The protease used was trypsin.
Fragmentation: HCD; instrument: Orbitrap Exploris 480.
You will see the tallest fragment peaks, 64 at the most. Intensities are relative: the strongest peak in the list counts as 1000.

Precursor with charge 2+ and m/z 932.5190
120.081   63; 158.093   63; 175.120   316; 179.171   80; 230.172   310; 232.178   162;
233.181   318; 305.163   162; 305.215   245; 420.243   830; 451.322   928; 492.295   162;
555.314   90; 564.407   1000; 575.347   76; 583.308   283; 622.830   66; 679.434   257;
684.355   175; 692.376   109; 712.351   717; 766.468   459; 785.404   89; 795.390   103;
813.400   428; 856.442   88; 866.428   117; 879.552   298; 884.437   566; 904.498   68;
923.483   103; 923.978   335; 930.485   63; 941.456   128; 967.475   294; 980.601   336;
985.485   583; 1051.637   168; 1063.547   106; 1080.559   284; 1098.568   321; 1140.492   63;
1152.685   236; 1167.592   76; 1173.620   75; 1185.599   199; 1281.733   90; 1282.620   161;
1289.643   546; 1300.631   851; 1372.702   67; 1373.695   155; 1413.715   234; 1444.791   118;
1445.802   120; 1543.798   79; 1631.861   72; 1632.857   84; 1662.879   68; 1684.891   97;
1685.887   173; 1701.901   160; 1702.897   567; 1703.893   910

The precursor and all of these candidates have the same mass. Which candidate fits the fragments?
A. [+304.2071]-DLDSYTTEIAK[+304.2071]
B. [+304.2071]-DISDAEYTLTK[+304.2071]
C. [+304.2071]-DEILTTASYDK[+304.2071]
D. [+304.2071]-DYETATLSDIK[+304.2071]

D, [+304.2071]-DYETATLSDIK[+304.2071]. Ion types: b and y; matched: 4 for A, 5 for B, 4 for C and 20 for D.

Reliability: high, 99%
Assignments:
cleaved tag 305.215
b1 420.243
y1 451.322
a2 555.314
y2 564.407
b2 583.308
y3 679.434
a3 684.355
b3 712.351
y4 766.468
a4 785.404
b4-18 795.390
b4 813.400
a5 856.442
b5-18 866.428
y5 879.552
b5 884.437
b6-18 967.475
y6 980.601
b6 985.485
y7 1051.637
b7-18 1080.559
b7 1098.568
y8 1152.685
b8-18 1167.592
b8 1185.599
y9 1281.733
b9-18 1282.620
b9 1300.631
b10 1413.715
y10 1444.791
y10+i 1445.802